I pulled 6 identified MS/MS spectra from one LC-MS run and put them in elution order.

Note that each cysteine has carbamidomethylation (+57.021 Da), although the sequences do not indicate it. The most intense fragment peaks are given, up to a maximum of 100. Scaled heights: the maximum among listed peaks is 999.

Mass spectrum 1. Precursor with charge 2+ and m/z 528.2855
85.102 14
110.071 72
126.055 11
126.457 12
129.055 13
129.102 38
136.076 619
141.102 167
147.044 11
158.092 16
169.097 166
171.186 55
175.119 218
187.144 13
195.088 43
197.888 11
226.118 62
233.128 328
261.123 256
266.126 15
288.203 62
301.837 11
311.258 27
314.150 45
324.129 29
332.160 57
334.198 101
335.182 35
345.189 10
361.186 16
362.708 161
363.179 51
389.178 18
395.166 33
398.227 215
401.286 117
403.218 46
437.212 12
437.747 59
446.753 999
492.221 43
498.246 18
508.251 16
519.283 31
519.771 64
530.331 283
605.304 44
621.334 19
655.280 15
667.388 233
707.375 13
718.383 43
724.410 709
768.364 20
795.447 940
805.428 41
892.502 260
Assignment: YPAGHEIIR (confident, 99%)
Modified residues: none | Molecular formula: C48H74N14O13 | Matched intensity: 94%
Fragment matches: {"imm(H)": 110.071, "imm(Y)": 136.076, "int(PA-28)": 141.102, "y1-17": 158.092, "int(PA)": 169.097, "y1": 175.119, "int(GH)": 195.088, "int(PAG)": 226.118, "a2": 233.128, "b2": 261.123, "int(AGH)": 266.126, "y2": 288.203, "b3-18": 314.150, "int(GHE)": 324.129, "b3": 332.160, "y5^2": 334.198, "a4": 361.186, "y6^2": 362.708, "int(PAGH)": 363.179, "b4": 389.178, "int(AGHE)": 395.166, "y7^2": 398.227, "y3": 401.286, "int(GHEI)": 437.212, "y8-18^2": 437.747, "y8^2": 446.753, "int(PAGHE)": 492.221, "precursor-18^2": 519.283, "precursor-17^2": 519.771, "y4": 530.331, "int(PAGHEI)": 605.304, "b6": 655.280, "y5": 667.388, "y6": 724.410, "b7": 768.364, "y7": 795.447, "y8": 892.502}

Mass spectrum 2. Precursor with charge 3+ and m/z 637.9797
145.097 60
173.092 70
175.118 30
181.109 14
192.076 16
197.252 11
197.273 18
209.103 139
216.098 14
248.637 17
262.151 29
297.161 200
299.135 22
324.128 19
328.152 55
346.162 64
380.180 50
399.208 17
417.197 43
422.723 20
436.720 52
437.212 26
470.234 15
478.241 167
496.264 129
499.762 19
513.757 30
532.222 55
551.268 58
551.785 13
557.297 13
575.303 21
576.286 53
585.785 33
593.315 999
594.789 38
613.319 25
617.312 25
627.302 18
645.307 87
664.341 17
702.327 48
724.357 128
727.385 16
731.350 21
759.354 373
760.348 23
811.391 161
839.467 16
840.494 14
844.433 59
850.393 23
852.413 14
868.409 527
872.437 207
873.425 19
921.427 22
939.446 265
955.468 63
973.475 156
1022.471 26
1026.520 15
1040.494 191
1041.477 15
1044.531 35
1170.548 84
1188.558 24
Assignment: AHHADIGGITAGSMPPHSR (confident, 99%)
Modified residues: none | Molecular formula: C80H126N28O25S | Matched intensity: 93%
Fragment matches: {"int(TA-28)": 145.097, "int(TA)": 173.092, "y1": 175.118, "a2": 181.109, "b2": 209.103, "int(AGS)": 216.098, "y4^2": 248.637, "y2": 262.151, "y5^2": 297.161, "int(HAD)": 324.128, "b3-18": 328.152, "b3": 346.162, "b8^2": 380.180, "y3": 399.208, "b4": 417.197, "b9^2": 436.720, "int(HADI)": 437.212, "y9^2": 470.234, "b10-18^2": 478.241, "y4": 496.264, "b11-18^2": 513.757, "b5": 532.222, "b12^2": 551.268, "y5-18": 575.303, "y5-17": 576.286, "b13-18^2": 585.785, "y5": 593.315, "b13^2": 594.789, "a6": 617.312, "b6-18": 627.302, "b6": 645.307, "b7": 702.327, "y6": 724.357, "b8": 759.354, "y7": 811.391, "y8-18": 850.393, "y17^2": 852.413, "y8": 868.409, "b9": 872.437, "y9-18": 921.427, "y9": 939.446, "b10-18": 955.468, "b10": 973.475, "y10-18": 1022.471, "b11-18": 1026.520, "y10": 1040.494, "b11": 1044.531, "b13-18": 1170.548, "b13": 1188.558}

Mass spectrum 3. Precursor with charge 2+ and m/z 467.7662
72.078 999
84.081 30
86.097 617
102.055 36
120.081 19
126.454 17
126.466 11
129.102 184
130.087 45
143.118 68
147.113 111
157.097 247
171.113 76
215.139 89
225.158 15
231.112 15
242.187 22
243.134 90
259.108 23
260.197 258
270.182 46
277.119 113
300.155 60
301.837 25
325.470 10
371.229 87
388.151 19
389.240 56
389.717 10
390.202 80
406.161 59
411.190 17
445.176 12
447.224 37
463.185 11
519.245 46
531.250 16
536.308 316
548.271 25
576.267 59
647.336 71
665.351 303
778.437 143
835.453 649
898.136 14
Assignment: VGLEFELK (confident, 99%)
Modified residues: none | Molecular formula: C44H71N9O13 | Matched intensity: 76%
Fragment matches: {"imm(K-17)": 84.081, "imm(L/I)": 86.097, "imm(E)": 102.055, "imm(F)": 120.081, "a2": 129.102, "y1-17": 130.087, "int(GL-28)": 143.118, "y1": 147.113, "b2": 157.097, "int(GL)": 171.113, "int(LE-28)": 215.139, "a3": 242.187, "int(LE)": 243.134, "int(EF-18)": 259.108, "y2": 260.197, "b3": 270.182, "int(EF)": 277.119, "int(GLE)": 300.155, "y3-18": 371.229, "int(EFE-18)": 388.151, "y3": 389.240, "y6^2": 389.717, "int(LEF)": 390.202, "int(EFE)": 406.161, "int(GLEF)": 447.224, "int(LEFE)": 519.245, "y4": 536.308, "y5-18": 647.336, "y5": 665.351, "y6": 778.437, "y7": 835.453}

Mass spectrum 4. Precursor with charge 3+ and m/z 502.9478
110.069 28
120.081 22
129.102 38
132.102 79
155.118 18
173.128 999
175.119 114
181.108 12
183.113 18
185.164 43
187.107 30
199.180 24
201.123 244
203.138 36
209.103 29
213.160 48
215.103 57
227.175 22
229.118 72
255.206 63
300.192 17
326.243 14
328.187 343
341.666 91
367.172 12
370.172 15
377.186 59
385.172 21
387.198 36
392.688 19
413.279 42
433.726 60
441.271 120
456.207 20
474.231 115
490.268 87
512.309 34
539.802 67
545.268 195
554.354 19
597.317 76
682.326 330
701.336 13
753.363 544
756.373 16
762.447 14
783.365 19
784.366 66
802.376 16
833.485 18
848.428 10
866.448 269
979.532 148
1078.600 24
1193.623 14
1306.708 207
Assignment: TVLDVLIAHASPDR (confident, 99%)
Modified residues: none | Molecular formula: C66H111N19O21 | Matched intensity: 88%
Fragment matches: {"imm(H)": 110.069, "a2": 173.128, "y1": 175.119, "int(AH-28)": 181.108, "b2-18": 183.113, "int(VL-28)": 185.164, "int(DV-28)": 187.107, "int(LI-28)": 199.180, "b2": 201.123, "int(AH)": 209.103, "int(VL)": 213.160, "int(DV)": 215.103, "int(LI)": 227.175, "int(LD)": 229.118, "int(VLI)": 326.243, "int(VLD)": 328.187, "y6^2": 341.666, "int(AHAS)": 367.172, "y3-17": 370.172, "y7^2": 377.186, "y3": 387.198, "y8^2": 433.726, "int(LDVL)": 441.271, "y4": 474.231, "y9^2": 490.268, "y10^2": 539.802, "y5": 545.268, "y11^2": 597.317, "y6": 682.326, "y7": 753.363, "y8": 866.448, "y9": 979.532, "y10": 1078.600, "y11": 1193.623, "y12": 1306.708}

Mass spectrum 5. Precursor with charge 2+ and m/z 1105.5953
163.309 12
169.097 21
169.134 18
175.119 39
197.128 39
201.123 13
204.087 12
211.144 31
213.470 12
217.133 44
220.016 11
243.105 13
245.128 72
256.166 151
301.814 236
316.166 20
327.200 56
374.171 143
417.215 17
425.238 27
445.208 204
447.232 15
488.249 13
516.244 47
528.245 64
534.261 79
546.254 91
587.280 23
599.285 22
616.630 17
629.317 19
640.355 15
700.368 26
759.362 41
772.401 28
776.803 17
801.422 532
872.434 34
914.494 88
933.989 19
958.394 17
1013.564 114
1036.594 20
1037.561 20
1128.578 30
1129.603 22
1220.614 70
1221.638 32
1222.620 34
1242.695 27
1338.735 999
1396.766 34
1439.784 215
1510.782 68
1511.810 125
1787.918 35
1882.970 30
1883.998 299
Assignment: AAIAPFEATPLDVIPAVSSNAR (confident, 99%)
Modified residues: none | Molecular formula: C99H160N26O31 | Matched intensity: 74%
Fragment matches: {"int(AP)": 169.097, "y1": 175.119, "int(PL)": 211.144, "int(PF-28)": 217.133, "int(PF)": 245.128, "b3": 256.166, "int(APF)": 316.166, "b4": 327.200, "int(PFE)": 374.171, "int(PLDV)": 425.238, "int(APFE)": 445.208, "y4": 447.232, "y5-18": 516.244, "y5": 534.261, "int(PFEAT)": 546.254, "b7": 700.368, "y8": 801.422, "b9": 872.434, "y9": 914.494, "y18-17^2": 933.989, "y10": 1013.564, "y13": 1338.735, "y14": 1439.784, "y18": 1883.998}

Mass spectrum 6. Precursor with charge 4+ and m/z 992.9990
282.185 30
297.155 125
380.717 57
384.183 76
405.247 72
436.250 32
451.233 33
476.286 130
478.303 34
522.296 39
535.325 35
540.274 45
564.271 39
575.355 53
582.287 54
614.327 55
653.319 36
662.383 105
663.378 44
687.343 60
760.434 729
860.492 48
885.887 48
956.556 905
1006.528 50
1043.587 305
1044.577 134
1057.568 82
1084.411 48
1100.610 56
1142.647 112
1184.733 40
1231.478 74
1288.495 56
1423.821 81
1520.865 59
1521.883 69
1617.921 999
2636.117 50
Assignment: SM(ox)SGQTFDDVFGPSLNAPAQSPTPPPLAVSPVPQVAAFK (fairly confident, 90%)
Modified residues: oxidation on M2 | Molecular formula: C179H274N44O56S | Matched intensity: 80%
Fragment matches: {"int(PAQ)": 297.155, "y7^2": 380.717, "int(PAQS)": 384.183, "int(PPPL)": 405.247, "y4": 436.250, "int(PPPLA)": 476.286, "y10^2": 522.296, "y5": 535.325, "int(PAQSPT)": 582.287, "int(PQVAAF)": 614.327, "y6": 663.378, "y7": 760.434, "y9": 956.556, "y10": 1043.587, "b10": 1084.411, "y11": 1142.647, "b11": 1231.478, "b12": 1288.495, "y14": 1423.821, "y15": 1520.865, "y16": 1617.921}

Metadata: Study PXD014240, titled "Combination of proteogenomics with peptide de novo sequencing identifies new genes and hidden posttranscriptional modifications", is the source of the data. Sampled organism(s): Sordaria macrospora. Recorded for this sample: strain: R19027 (wild type); genotype: wild type; genome: PRJNA391581; material: mycelium; time: 7 days; medium: BMM liquid medium; method: trypsin digestion, pH 8. Proteolytic enzyme: trypsin.